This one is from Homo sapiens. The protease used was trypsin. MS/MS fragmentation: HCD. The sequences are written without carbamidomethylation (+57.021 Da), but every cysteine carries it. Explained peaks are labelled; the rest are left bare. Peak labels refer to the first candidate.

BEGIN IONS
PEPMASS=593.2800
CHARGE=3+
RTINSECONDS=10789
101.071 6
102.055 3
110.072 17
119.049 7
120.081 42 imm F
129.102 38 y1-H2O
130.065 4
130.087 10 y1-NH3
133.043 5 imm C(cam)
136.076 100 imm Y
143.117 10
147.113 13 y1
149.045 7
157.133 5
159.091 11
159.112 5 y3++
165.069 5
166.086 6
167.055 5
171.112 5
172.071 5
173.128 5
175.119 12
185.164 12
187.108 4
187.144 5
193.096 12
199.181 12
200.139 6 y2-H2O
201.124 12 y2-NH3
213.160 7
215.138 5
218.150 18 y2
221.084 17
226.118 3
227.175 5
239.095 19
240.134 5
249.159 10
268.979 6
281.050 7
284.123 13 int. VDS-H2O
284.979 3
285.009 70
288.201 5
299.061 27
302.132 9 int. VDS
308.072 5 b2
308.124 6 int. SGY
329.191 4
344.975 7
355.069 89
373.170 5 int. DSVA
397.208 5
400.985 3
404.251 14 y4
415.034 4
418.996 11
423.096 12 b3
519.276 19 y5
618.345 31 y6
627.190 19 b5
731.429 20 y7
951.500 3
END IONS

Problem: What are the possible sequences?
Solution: M[+15.9949]CDFGISGYLVDSVAK
Probability correct: 90%
Could also be: n/a

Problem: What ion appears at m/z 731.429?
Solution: The peak at m/z 731.429 belongs to y7, i.e. the last 7 residues (LVDSVAK), charge 1+.

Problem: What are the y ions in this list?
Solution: y1, y2, y3, y4, y5, y6 and y7.

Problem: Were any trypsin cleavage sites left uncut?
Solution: Zero missed sites.

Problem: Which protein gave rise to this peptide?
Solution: Dual specificity mitogen-activated protein kinase kinase 6 (MAP2K6, P52564), residues 195 to 210; the same sequence is also encoded elsewhere (other genes: 1).